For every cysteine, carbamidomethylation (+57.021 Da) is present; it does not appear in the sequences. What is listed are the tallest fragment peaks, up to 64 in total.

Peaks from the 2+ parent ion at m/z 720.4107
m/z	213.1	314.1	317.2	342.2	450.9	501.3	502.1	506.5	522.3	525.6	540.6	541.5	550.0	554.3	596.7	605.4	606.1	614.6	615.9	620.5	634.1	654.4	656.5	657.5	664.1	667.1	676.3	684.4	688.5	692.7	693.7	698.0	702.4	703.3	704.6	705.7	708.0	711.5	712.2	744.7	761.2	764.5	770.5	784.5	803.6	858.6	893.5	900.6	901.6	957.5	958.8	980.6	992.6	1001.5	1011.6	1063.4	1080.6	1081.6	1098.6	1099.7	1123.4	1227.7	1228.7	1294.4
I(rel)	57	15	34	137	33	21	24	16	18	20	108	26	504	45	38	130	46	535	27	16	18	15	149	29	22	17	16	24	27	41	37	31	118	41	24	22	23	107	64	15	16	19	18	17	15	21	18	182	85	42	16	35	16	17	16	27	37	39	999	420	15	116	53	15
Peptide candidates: {"IVEPTPFPLEGLK": 0.99}
Modifications: none; Calculated mass: 1438.8072 Da; Explained intensity: 77%; Cleavages seen: 7 of 12; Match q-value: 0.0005; Protein match: Uncharacterized protein (Tb04.2H8.1280, D6XFL2); Residues: 478-490; Organism: Trypanosoma brucei; Observed mass: 1438.807 Da; Stretches of unproven order: P6-F7, P8-E10, G11-K13
Ions assigned:
ion	m/z
b2	213.1
y3	317.2
b3	342.2
y8^2	450.9
y9^2	501.3
b5 or y10-H2O^2	540.6
y10^2	550.0
y11-H2O^2	605.4
y11^2	614.6
y6	656.5
y6 M+1	657.5
y12^2	664.1
precursor-H2O^2	711.5
b7	784.5
y8	900.6
y8 M+1	901.6
y10-H2O	1080.6
y10-NH3	1081.6
y10	1098.6
y10 M+1	1099.7
y11	1227.7
y11 M+1	1228.7

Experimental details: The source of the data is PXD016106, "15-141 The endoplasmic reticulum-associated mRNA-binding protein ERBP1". Species: Trypanosoma brucei. The sample: material: bloodstream-form cells, affinity-purified protein complexes; extract: tandem affinity purification eluate. Digested with trypsin. Acquisition: CID on LTQ Orbitrap. Fragment masses are of low resolution, good to about 0.5 m/z.